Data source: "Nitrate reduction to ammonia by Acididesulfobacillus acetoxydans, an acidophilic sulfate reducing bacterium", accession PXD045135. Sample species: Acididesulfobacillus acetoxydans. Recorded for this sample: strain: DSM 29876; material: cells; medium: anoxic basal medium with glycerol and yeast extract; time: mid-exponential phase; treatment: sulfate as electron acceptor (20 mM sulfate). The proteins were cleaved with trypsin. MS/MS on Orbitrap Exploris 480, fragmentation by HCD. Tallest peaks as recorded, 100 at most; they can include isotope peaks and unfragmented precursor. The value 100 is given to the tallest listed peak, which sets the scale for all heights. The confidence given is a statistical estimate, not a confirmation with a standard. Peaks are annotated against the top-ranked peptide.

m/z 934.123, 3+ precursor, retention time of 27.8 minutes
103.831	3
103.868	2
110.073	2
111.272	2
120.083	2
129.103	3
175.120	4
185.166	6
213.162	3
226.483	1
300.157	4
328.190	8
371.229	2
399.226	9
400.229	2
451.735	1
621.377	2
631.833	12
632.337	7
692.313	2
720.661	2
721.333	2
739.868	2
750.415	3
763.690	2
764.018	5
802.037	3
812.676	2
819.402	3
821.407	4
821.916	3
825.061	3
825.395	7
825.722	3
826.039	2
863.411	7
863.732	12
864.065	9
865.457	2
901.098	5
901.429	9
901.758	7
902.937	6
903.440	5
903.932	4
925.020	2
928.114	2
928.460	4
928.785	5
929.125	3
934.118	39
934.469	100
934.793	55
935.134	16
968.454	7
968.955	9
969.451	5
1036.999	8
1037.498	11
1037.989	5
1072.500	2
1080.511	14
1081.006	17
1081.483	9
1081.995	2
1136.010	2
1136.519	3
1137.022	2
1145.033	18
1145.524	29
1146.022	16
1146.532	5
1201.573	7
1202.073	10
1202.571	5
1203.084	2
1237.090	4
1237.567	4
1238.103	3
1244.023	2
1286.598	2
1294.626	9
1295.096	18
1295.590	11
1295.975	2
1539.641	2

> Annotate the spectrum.
Imm-H (110.073) | y1 (175.120) | a2 (185.166) | b2 (213.162) | internal LDA (300.157) | b3 (328.190) | a4 (371.229) | b4 (399.226) | b4 13C (400.229) | y5 (621.377) | y11 2+ (631.833) | y11 2+ 13C (632.337) | y13 2+ (739.868) | y6 (750.415) | y14 2+ (821.407) | y14 2+ 13C (821.916) | y21 3+ (825.061) | y21 3+ 13C (825.395) | y21 3+ 13C2 (825.722) | b8 (865.457) | y23 3+ (901.098) | y23 3+ 13C (901.429) | y23 3+ 13C2 (901.758) | y15 2+ (902.937) | y15 2+ 13C (903.440) | precursor-H2O 3+ (928.114) | precursor-NH3 3+ (928.460) | precursor 3+ (934.118) | b17 2+ (968.454) | b17 2+ 13C (968.955) | b17 2+ 13C2 (969.451) | y17 2+ (1036.999) | y17 2+ 13C (1037.498) | y18 2+ (1080.511) | y18 2+ 13C (1081.006) | b19-H2O 2+ (1081.483) | y19-H2O 2+ (1136.010) | y19-NH3 2+ (1136.519) | y19-NH3 2+ 13C (1137.022) | y19 2+ (1145.033) | y20 2+ (1201.573) | y20 2+ 13C (1202.073) | y20 2+ 13C2 (1202.571) | y21 2+ (1237.090)

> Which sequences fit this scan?
VLDAIESHMYYSEPGRSDEAVYLR
Reliability: confident, 99%
Other possibilities: none close